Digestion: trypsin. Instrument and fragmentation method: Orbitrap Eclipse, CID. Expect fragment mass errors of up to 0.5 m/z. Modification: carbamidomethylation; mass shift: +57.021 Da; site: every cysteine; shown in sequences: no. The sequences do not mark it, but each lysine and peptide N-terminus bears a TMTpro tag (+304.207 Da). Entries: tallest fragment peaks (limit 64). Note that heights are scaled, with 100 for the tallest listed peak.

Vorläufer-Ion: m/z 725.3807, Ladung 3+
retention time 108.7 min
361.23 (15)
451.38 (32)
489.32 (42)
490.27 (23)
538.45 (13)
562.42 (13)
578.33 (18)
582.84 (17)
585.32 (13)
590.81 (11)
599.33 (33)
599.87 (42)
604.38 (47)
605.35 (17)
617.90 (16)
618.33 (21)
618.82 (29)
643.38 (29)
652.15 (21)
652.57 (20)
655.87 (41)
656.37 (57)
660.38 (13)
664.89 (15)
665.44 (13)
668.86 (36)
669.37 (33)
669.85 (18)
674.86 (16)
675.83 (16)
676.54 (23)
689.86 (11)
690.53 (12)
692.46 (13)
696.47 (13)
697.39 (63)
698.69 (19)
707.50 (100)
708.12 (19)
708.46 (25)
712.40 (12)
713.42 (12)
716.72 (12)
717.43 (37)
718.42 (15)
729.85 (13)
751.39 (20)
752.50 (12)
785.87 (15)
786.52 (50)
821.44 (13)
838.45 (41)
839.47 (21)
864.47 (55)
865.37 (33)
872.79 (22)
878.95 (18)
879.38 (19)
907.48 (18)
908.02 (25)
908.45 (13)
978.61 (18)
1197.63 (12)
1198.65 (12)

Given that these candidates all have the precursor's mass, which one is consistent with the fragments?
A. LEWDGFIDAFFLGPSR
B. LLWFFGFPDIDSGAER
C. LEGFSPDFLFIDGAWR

C, which is LEGFSPDFLFIDGAWR. Matched b and y ion counts: 2 for A, 4 for B and 13 for C.

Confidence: 99%
Interpreted peaks: y2 at 361.23 | y4 at 489.32 | y6 at 717.43 | y7 at 864.47 | y11 2+ at 668.86 | y12 2+ at 712.40 | y15 2+ at 878.95 | b4 at 751.39 | b5 at 838.45 | b8 at 1197.63 | b8 2+ at 599.33 | b9 2+ at 655.87 | b14 2+ at 907.48 | b3 or y5 at 604.38 | y13 2+ or b11 2+ at 785.87 | y6 isotope at 718.42 | b4 isotope at 752.50 | b5 isotope at 839.47 | y7 isotope at 865.37